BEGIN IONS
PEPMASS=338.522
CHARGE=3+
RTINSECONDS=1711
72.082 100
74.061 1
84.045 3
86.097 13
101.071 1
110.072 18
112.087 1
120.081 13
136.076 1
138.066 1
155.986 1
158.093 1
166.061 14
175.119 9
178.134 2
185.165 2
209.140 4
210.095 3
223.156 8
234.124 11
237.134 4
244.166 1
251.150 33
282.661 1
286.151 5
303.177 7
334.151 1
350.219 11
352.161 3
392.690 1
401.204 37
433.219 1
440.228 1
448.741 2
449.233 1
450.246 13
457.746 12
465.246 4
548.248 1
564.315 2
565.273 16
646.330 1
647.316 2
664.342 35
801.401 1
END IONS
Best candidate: VLHVDFQR [99%]
Mods: none; Bond coverage: 7 of 7; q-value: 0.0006; Protein: Large ribosomal subunit protein bL25 (rplY, Q0KEP9); Protein's organism: Cupriavidus necator; Order not shown by the fragments: none
Peak annotations: y1+ (175.119); y2+ (303.177); y3+ (450.246); y4+ (565.273); y5+ (664.342); y6+ (801.401); y6++ (401.204); y7++ (457.746); b3+ (350.219); b5+ (564.315); b5++ (282.661); y1-NH3+ (158.093); y2-NH3+ (286.151); y3-NH3+ (433.219); y4-NH3+ (548.248); y5-H2O+ (646.330); y5-NH3+ (647.316); y6-NH3++ (392.690); y7-H2O++ (448.741); y7-NH3++ (449.233); a2+ (185.165); int HV-CO (209.140); int LH-CO (223.156); int HV (237.134); int LH (251.150); int HVD (352.161); int LHVD (465.246); imm V (72.082); imm Q-NH3 (84.045); imm L/I (86.097); imm Q (101.071); imm H (110.072); imm R-NH3 (112.087); imm F (120.081)

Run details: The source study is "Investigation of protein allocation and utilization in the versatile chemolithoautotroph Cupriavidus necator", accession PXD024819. The biological material was derived from Cupriavidus necator H16. Sample details: strain: H16 (DSM 428); genome: GCA_000009285.2; material: whole cells; setting: chemostat steady state; medium: minimal medium, ammonium limitation (fructose carbon source); dilution rate: 0.20 per hour. The proteins were cleaved with trypsin. Peptides were fragmented with HCD and the spectra were recorded on Q Exactive HF.